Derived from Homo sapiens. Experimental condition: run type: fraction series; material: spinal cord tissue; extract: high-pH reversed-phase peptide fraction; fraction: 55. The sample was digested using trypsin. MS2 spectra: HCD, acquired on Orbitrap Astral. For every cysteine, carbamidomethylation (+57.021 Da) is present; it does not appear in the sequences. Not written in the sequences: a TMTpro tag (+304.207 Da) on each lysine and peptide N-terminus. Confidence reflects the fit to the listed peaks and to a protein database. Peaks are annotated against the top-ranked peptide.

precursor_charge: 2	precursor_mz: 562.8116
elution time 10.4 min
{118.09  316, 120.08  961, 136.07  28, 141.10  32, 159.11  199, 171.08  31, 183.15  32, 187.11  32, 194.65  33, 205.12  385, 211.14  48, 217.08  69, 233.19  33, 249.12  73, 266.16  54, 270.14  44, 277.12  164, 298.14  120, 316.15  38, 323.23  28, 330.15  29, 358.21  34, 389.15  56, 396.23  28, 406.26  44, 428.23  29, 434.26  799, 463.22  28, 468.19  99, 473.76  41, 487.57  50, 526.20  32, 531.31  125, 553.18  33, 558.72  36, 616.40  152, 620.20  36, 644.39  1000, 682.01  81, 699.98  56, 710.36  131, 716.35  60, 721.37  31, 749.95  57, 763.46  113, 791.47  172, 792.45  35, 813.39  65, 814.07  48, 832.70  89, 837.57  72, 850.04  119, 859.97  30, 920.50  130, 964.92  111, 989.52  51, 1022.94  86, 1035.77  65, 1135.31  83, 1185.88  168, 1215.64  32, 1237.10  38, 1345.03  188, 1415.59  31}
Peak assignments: {"118.09": "y1+", "205.12": "y2+", "434.26": "b1+", "531.31": "b2+", "644.39": "b3+", "791.47": "b4+", "920.50": "b5+", "187.11": "y2-H2O+", "316.15": "y3-H2O+", "463.22": "y4-H2O+", "989.52": "b6-H2O+", "406.26": "a1+", "616.40": "a3+", "763.46": "a4+", "183.15": "PL-CO internal", "211.14": "PL internal", "217.08": "ES internal", "249.12": "FE-CO internal", "277.12": "FE internal", "358.21": "PLF internal", "120.08": "imm F"}
Best candidate: EPLFESV (0.99)
Theoretical neutral mass: 1123.6086 Da
Cleavages seen: 6 of 6
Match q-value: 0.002
Protein match: Protein-arginine deiminase type-2 (PADI2, Q9Y2J8)
Species: Homo sapiens
Specificity: one end was not made by the enzyme
Order not fixed by the main ion series: none